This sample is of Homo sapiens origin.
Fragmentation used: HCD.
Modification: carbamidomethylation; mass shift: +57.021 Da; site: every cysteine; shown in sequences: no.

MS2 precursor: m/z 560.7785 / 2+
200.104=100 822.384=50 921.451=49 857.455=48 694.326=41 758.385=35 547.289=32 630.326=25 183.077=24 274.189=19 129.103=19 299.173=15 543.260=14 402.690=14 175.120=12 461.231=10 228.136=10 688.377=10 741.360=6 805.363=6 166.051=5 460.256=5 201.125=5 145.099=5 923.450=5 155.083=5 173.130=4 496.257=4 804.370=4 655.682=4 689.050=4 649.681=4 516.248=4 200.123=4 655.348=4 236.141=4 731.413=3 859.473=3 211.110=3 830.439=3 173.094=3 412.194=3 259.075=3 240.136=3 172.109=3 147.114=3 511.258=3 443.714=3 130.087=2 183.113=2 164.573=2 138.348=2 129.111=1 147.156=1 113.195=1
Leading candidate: AQVQM[+15.9949]SGEVR (prob. 0.99)
Modifications: oxidation on M5; Intensity explained: 77%; Cleavages seen: 7 of 9; Protein match: Calcipressin-3 (RCAN3, Q9UKA8); Measured neutral mass: 1119.542 Da; Residues whose order the peaks leave open: A1-Q2, G7-E8
Ion assignments: 200.104 (b2), 822.384 (y7), 921.451 (y8), 857.455 (y8-CH4SO), 694.326 (y6), 758.385 (y7-CH4SO), 547.289 (y5), 630.326 (y6-CH4SO), 183.077 (b2-NH3), 274.189 (y2), 299.173 (b3), 402.690 (y7-H2O++), 175.120 (y1), 461.231 (y8++), 228.136 (internal QV), 805.363 (y7-NH3), 460.256 (y4), 804.370 (y7-H2O), 172.109 (a2)